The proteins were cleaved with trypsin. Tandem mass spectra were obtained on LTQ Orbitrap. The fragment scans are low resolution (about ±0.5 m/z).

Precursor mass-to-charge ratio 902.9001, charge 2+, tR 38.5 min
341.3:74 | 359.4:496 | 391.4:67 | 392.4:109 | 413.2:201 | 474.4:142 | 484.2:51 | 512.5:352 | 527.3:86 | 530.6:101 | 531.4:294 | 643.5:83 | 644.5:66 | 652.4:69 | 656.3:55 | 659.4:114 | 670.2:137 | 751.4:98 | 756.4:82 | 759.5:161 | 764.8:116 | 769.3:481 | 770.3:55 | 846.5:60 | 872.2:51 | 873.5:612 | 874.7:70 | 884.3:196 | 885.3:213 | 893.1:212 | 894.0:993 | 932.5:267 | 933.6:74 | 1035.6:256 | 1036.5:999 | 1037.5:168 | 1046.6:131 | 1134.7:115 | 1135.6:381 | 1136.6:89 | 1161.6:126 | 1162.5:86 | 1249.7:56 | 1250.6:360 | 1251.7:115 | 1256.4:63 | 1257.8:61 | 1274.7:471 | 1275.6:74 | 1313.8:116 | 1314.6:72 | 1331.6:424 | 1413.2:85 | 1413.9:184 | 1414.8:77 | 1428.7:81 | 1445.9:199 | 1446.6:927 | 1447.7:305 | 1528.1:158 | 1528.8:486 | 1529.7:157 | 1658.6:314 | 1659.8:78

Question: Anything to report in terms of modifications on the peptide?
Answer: No modifications to list.

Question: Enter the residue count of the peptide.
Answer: It has 15 residues.

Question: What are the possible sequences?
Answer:
1) IYDYDVYNDLGDPDK (99%)

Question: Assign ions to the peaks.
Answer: 1036.5 (y9); 894.0 (precursor-18^2+); 1446.6 (b12); 873.5 (y8); 359.4 (y3); 1528.8 (y13); 769.3 (b6); 1274.7 (b10); 1331.6 (b11); 1135.6 (y10); 1250.6 (y11); 1447.7 (b12 isotope); 531.4 (y5); 932.5 (b7); 1037.5 (y9 isotope); 759.5 (y7); 1529.7 (y13 isotope); 474.4 (y4); 670.2 (b5); 1046.6 (b8); 1161.6 (b9); 764.8 (y13^2+); 1251.7 (y11 isotope); 392.4 (b3); 751.4 (b6-18); 1136.6 (y10 isotope); 527.3 (a4); 1162.5 (b9 isotope); 1428.7 (b12-18); 933.6 (b7 isotope); 341.3 (y3-18); 1275.6 (b10 isotope); 652.4 (b5-18); 846.5 (y14^2+); 770.3 (b6 isotope)

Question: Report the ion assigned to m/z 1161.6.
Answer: It is b9 at m/z 1161.6: the first 9 residues (IYDYDVYND), charge 1+.

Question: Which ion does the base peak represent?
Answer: You are looking at y9 at m/z 1036.5, which corresponds to the last 9 residues (YNDLGDPDK), charge 1+.